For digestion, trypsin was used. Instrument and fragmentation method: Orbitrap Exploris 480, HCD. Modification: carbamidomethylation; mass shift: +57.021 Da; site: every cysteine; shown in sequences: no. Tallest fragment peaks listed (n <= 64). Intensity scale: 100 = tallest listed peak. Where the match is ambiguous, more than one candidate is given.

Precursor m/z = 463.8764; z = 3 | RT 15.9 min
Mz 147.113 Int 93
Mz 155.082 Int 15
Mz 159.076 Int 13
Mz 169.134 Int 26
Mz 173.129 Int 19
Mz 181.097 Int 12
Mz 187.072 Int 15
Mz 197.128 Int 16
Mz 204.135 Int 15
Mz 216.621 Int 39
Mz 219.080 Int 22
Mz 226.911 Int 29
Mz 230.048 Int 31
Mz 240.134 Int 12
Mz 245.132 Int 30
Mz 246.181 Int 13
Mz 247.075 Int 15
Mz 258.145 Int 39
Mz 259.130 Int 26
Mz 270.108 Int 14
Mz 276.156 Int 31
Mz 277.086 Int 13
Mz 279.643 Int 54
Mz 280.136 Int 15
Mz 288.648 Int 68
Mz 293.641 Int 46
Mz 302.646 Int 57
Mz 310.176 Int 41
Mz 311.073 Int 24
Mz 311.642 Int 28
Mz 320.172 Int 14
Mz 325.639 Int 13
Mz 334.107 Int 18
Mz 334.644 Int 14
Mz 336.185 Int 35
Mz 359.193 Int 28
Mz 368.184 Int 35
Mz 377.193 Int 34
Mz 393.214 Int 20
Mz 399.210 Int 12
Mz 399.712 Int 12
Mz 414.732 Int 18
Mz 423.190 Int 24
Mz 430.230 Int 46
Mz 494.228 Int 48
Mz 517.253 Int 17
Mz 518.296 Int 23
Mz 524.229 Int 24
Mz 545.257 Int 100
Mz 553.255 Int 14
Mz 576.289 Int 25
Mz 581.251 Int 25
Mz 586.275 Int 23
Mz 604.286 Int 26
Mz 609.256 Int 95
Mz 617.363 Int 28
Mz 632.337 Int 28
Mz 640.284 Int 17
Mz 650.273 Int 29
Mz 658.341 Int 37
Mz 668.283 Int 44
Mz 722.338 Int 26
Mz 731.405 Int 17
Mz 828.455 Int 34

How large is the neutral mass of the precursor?
By the relation M = (m/z − 1.00728) × 3, M is 1388.607 Da.

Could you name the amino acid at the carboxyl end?
K = lysine.

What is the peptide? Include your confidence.
YRGM[Oxidation]GSLDAM[Oxidation]EK (confidence 0.99)

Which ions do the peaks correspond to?
545.257  y5-CH4SO
609.256  y5
147.113  y1
494.228  y4
430.230  y4-CH4SO
668.283  b6
258.145  y2-H2O
658.341  y6-CH4SO
377.193  b3
276.156  y2
650.273  b6-H2O
359.193  y3-CH4SO
259.130  y2-NH3
604.286  b6-CH4SO
722.338  y6
581.251  b5
423.190  y3
524.229  b4
334.107  int(DAM[Oxidation])
517.253  b5-CH4SO
640.284  a6
320.172  b2
553.255  a5
334.644  b6++
325.639  b6-H2O++

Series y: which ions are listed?
y1, y2, y3, y4, y5 and y6.

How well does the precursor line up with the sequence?
Error in ppm: +0.7 (calculated m/z 463.8761).